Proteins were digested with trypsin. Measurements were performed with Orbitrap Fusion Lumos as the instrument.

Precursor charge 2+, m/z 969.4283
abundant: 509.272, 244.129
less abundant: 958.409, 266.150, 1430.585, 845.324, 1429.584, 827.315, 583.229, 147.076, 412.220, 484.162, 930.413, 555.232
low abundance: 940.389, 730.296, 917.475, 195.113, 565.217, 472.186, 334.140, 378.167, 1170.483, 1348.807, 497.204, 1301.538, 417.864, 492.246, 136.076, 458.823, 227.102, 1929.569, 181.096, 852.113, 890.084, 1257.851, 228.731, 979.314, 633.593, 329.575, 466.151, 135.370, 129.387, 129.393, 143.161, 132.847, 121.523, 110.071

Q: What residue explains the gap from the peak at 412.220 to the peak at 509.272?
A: Delta = 97.052; match: proline (P) (residue mass 97.053).

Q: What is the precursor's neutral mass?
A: It is 1936.842 Da, since (m/z − 1.00728) × 2 gives that value.

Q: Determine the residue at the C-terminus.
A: The residue is glutamine (Q).

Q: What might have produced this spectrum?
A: EC(cam)GHVFDLPDMQPPAPQ - high

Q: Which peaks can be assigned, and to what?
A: immonium H at 110.07, y1 at 147.08, internal-PP at 195.11, y2-NH3 at 227.10, y2 at 244.13, internal-PPA at 266.15, y4 at 412.22, b4-H2O at 466.15, internal-PDMQ at 472.19, b4 at 484.16, y5-NH3 at 492.25, y5 at 509.27, a5 at 555.23, b5-H2O at 565.22, b5 at 583.23, b6 at 730.30, b7-H2O at 827.32, b7 at 845.32, a8 at 930.41, b8-H2O at 940.39, b8 at 958.41, b10 at 1170.48, b11 at 1301.54, b12 at 1429.58, b12 M+1 at 1430.59

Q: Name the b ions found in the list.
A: b4, b5, b6, b7, b8, b10, b11 and b12.